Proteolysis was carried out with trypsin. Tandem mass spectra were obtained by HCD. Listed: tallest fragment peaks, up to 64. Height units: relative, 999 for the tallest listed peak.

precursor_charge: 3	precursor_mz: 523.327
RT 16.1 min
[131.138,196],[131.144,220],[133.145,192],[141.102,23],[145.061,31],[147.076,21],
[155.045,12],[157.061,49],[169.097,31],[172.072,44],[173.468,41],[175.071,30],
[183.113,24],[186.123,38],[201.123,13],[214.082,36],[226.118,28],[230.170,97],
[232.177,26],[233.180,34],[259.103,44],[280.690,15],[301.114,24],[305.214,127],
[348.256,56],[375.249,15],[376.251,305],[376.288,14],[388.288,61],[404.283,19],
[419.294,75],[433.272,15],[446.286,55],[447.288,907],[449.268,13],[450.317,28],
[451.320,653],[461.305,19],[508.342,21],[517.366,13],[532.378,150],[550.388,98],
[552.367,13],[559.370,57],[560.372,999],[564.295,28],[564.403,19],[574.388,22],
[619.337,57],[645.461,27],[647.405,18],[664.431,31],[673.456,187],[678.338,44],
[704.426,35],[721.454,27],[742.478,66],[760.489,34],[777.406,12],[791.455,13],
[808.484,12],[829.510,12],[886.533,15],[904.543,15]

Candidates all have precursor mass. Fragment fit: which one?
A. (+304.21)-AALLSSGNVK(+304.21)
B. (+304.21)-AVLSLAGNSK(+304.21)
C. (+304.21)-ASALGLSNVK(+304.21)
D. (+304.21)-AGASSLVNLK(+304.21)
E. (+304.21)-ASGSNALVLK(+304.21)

Result: A, (+304.21)-AALLSSGNVK(+304.21).

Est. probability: 99%
Peak assignments: 145.061 [internal SG], 147.076 [internal SS-CO], 157.061 [internal SS-H2O], 172.072 [internal GN], 175.071 [internal SS], 183.113 [internal LS-H2O], 201.123 [internal LS], 259.103 [internal SGN], 305.214 [cleaved tag], 348.256 [a1+], 376.251 [b1+], 419.294 [a2+], 447.288 [b2+], 451.320 [y1+], 532.378 [a3+], 550.388 [y2+], 560.372 [b3+], 645.461 [a4+], 647.405 [y3-NH3+], 664.431 [y3+], 673.456 [b4+], 704.426 [y4-NH3+], 721.454 [y4+], 742.478 [b5-H2O+], 760.489 [b5+], 791.455 [y5-NH3+], 808.484 [y5+], 829.510 [b6-H2O+], 886.533 [b7-H2O+], 904.543 [b7+]